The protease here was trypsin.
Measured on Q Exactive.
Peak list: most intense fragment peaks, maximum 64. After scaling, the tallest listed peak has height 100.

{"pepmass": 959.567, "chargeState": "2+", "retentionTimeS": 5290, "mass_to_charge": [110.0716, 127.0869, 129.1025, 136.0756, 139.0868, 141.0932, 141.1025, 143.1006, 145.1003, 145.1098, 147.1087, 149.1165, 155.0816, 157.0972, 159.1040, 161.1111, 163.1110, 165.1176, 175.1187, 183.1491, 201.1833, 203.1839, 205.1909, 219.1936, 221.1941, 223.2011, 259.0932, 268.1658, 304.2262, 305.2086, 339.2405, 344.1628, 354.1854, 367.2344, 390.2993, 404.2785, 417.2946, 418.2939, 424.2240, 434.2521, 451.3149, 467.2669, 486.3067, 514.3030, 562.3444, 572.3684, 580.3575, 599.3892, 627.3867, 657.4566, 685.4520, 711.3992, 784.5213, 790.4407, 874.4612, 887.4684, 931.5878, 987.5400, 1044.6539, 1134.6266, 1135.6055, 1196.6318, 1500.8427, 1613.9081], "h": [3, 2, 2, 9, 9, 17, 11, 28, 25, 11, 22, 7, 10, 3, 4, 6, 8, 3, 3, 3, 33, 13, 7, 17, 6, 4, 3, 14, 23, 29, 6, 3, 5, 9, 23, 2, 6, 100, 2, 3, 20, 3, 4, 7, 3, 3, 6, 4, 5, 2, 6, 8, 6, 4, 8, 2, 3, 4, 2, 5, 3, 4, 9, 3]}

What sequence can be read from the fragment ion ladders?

Charge 2+ and m/z 959.567 put the neutral mass of the precursor at 1917.119 Da.

Reading from the C-terminal end, the y series starts at water plus a proton (19.018):
y1 451.3149: +432.2971 = K(+304.21)
y2 580.3575: +129.0426 = E
y3 711.3992: +131.0417 = M
y4 874.4612: +163.0620 = Y
y5 987.5400: +113.0788 = L/I
y ion 1500.8427: +513.3027 = an open gap
MH+ - last y ion: 417.28 = L/I with the terminal +304.21

In the b series, reading runs from the N-terminus and begins at a proton (1.007):
b1 418.2939: +417.2866 = L/I with the terminal +304.21
b3 572.3684: +154.0745 = maybe G + P; order not shown
b4 685.4520: +113.0836 = L/I
b5 784.5213: +99.0693 = V
b6 931.5878: +147.0665 = F

What the steps support is (itraq8)-L[gap 154.0745]LVFLYMEK(itraq8); they leave the rest open. L stands for leucine or isoleucine, which have the same mass.

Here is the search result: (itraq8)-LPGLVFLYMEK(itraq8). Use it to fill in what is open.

154.0745 Da is PG, whose residues add up to 154.074.
The whole peptide comes to 1917.126 Da, against 1917.119 measured.

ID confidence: near certain
Annotation: Imm-Y 136.0756, internal PGL 268.1658, whole tag 305.2086, internal PGLV 367.2344, a1 390.2993, b1 418.2939, internal FLY 424.2240, y1 451.3149, internal PGLVF 514.3030, y2-H2O 562.3444, b3 572.3684, y2 580.3575, internal PGLVFL 627.3867, a4 657.4566, b4 685.4520, y3 711.3992, b5 784.5213, y4 874.4612, b6 931.5878, y5 987.5400, y10 1500.8427